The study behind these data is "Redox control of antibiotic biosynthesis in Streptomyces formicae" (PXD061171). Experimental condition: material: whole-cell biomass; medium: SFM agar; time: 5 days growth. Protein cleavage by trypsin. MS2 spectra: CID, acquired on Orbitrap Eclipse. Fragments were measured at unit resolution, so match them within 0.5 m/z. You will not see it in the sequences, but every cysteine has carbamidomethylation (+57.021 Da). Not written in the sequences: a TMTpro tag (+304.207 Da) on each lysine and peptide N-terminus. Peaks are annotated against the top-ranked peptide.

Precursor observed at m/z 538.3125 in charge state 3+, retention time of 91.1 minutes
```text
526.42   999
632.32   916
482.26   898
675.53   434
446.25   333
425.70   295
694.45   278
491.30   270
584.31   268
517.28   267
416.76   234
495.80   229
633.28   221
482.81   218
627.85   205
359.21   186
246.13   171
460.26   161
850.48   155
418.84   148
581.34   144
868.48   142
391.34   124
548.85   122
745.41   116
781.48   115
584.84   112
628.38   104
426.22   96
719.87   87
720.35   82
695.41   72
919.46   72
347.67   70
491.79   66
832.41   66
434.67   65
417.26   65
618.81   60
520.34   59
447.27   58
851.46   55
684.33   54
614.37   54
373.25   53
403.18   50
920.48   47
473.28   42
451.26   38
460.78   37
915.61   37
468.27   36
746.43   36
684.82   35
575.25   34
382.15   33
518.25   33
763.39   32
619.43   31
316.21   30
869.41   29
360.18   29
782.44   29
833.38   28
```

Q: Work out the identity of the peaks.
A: {"246.13": "y(2)", "359.21": "y(3)", "360.18": "y(3) iso1", "373.25": "y(7)^2", "391.34": "b(4)^2", "416.76": "y(8)^2", "446.25": "y(4)", "447.27": "y(4) iso1", "460.26": "y(9)^2", "468.27": "b(1)", "482.26": "b(6)-H2O^2", "491.30": "b(6)^2", "517.28": "y(5)", "518.25": "y(5) iso1", "548.85": "b(7)^2", "581.34": "b(2)", "584.31": "b(8)^2", "627.85": "b(9)^2", "632.32": "y(6)", "633.28": "y(6) iso1", "675.53": "b(10)-H2O^2", "684.33": "b(10)^2", "694.45": "b(3)", "695.41": "b(3) iso1", "719.87": "b(11)^2", "745.41": "y(7)", "746.43": "y(7) iso1", "781.48": "b(4)", "782.44": "b(4) iso1", "832.41": "y(8)", "833.38": "y(8) iso1", "850.48": "b(5)-H2O", "851.46": "b(5)-H2O iso1", "868.48": "b(5)", "869.41": "b(5) iso1", "919.46": "y(9)", "920.48": "y(9) iso1"}

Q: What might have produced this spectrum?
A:
- YLLSSLDASLAR, 99%

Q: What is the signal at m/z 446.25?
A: m/z 446.25 corresponds to y(4), i.e. the last 4 residues (SLAR), charge 1+.